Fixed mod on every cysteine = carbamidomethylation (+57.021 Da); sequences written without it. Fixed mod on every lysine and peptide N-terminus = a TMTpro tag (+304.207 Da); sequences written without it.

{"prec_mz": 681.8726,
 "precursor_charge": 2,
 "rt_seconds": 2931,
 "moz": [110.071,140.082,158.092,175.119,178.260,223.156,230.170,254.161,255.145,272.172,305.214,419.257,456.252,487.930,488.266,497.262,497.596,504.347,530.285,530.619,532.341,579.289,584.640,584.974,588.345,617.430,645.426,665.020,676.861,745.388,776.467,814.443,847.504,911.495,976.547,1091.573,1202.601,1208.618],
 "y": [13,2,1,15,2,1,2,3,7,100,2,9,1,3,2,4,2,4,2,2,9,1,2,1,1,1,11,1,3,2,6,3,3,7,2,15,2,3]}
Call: NILMAEDPR (0.99)
Mods: only the fixed ones
Chemical formula: C52[13C]7H100N14[15N]2O18S
Theoretical neutral mass: 1361.7298 Da
Bonds covered: 8 of 8
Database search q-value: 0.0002
Protein match: Titin (Ttn, A2ASS6)
Residues: 4150-4158
Organism: Mus musculus
Precursor neutral mass: 1361.731 Da
Order taken from the database: none
Fragment ions:
- 158.092: y1-NH3
- 175.119: y1
- 254.161: y2-H2O
- 255.145: y2-NH3
- 272.172: y2
- 305.214: intact tag
- 419.257: b1
- 504.347: a2
- 532.341: b2
- 617.430: a3
- 645.426: b3
- 776.467: b4
- 847.504: b5
- 976.547: b6
- 1091.573: b7
Looks chimeric with: GCGPEKDHVYLQLHHLPPEQLATR (5+), giving b3 579.289, y5 588.345, y7 814.443, y8 911.495

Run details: Organism: Mus musculus. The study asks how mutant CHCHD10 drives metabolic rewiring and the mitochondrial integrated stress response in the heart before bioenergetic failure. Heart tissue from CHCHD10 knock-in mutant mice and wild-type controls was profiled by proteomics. Experimental condition: material: heart. The digesting enzyme was trypsin. Precursors were fragmented using HCD; instrument: Orbitrap Fusion Lumos.